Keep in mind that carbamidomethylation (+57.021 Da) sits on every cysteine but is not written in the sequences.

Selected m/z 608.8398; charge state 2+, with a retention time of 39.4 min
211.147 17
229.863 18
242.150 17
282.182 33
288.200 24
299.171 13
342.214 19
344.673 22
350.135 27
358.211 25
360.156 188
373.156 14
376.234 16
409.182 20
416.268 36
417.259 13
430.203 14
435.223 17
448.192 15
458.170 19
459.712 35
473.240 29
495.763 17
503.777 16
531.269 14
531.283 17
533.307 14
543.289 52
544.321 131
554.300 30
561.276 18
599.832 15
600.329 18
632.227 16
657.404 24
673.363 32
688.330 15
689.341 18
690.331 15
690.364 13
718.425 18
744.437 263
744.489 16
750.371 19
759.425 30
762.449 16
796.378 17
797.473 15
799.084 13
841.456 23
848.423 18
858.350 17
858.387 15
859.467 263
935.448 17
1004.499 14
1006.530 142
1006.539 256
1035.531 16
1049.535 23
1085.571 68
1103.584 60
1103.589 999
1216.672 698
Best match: LPFDSLQQLR
Conf.: secure
Mods: none | Calculated monoisotopic mass: 1215.6612 Da | Precursor mass error: +3.2 ppm | Matched intensity: 52% | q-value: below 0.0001 | Protein: NADH-quinone oxidoreductase (nuoG, Q57DU5) | Species: Brucella abortus | Observed mass: 1215.665 Da
Assigned peaks: [(1216.672, "precursor"), (744.437, "y6"), (859.467, "y7"), (360.156, "internal PFD"), (1006.530, "y8"), (544.321, "y4"), (1085.571, "y9-H2O"), (1103.584, "y9"), (543.289, "y9-H2O^2"), (416.268, "y3"), (673.363, "b6"), (473.240, "b4"), (350.135, "internal FDS"), (358.211, "b3"), (657.404, "y5"), (288.200, "y2"), (841.456, "y7-H2O"), (600.329, "precursor-NH3^2"), (211.147, "b2"), (503.777, "y8^2"), (688.330, "internal PFDSLQ"), (599.832, "precursor-H2O^2")]

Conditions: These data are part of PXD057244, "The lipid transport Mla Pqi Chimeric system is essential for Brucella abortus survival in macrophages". Sample from Brucella abortus. Experimental condition: material: cell lysate; extract: Strep-tag affinity pull-down of MpcA (MagStrep XT beads). Digested with trypsin. Measured on timsTOF Pro.